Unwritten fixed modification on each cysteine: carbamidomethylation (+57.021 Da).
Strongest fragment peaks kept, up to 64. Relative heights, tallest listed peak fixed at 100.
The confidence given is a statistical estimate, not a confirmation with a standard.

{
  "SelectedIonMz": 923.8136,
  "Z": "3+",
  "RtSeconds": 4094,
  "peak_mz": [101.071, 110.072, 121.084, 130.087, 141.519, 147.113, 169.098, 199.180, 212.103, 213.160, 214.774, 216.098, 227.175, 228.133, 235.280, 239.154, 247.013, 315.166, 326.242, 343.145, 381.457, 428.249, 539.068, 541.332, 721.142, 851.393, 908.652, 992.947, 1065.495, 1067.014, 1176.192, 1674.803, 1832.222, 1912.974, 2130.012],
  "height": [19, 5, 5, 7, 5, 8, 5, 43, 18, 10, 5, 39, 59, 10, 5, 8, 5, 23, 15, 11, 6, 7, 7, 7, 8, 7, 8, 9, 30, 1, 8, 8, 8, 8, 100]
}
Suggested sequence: ILVSQVPGGMLSNLENQLRDQGASDK - weak, 60%
Interpreted peaks:
mz,ion
2130.012,y20+
227.175,b2+
199.180,a2+
216.098,internal SQ
1065.495,y20++
315.166,internal VSQ
101.071,immonium Q
212.103,internal PGG
326.242,b3+
228.133,internal QV
213.160,internal LV
1674.803,y15+
147.113,y1+
428.249,internal LVSQ
541.332,b5+
130.087,y1-NH3+

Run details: Conditions of this sample: material: cell pellet. Proteolysis: trypsin. Note that the instrument was Q Exactive.